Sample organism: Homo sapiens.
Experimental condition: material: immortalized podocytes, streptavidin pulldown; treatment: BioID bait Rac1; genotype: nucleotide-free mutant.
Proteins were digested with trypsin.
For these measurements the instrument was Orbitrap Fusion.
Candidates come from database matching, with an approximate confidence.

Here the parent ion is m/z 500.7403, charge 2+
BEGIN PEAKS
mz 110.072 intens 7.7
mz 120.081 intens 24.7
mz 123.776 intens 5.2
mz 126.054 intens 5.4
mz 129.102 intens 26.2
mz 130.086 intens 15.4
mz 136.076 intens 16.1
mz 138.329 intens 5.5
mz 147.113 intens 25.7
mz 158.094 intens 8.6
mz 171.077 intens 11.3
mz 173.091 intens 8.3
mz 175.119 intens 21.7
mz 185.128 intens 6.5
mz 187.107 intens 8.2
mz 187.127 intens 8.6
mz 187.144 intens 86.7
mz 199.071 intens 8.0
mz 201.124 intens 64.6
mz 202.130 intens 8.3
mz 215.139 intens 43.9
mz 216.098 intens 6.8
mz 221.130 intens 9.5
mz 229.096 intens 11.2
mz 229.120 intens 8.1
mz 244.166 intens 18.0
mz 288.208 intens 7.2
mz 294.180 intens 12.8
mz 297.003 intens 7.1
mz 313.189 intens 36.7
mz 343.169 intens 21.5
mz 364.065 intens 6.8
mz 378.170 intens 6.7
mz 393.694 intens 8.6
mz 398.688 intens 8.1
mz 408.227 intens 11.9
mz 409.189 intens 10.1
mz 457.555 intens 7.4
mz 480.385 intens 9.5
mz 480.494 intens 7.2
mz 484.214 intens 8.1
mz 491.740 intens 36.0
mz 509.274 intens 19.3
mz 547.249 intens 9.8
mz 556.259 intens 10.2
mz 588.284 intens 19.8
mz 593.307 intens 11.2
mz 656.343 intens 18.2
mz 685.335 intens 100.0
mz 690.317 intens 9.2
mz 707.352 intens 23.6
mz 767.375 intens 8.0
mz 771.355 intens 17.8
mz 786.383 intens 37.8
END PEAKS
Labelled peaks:
  147.113 y1
  294.180 y2
  408.227 y3
  509.274 y4
  656.343 y5
  216.098 b2
  129.102 y1-H2O
  130.086 y1-NH3
  767.375 y6-H2O
  199.071 b2-NH3
  491.740 parent-H2O^2+
  120.081 Imm-F
Call: QSEFTNFK
Estimated confidence: secure
Other possibilities: none
Elemental formula: C45H65N11O15
Theoretical neutral mass: 999.4662 Da
Mass error: -0.1 ppm
Intensity explained: 22%
Cleavages seen: 6 of 7
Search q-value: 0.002
Protein's organism: Homo sapiens
Measured neutral mass: 999.466 Da
Order not fixed by the main ion series: Q1-S2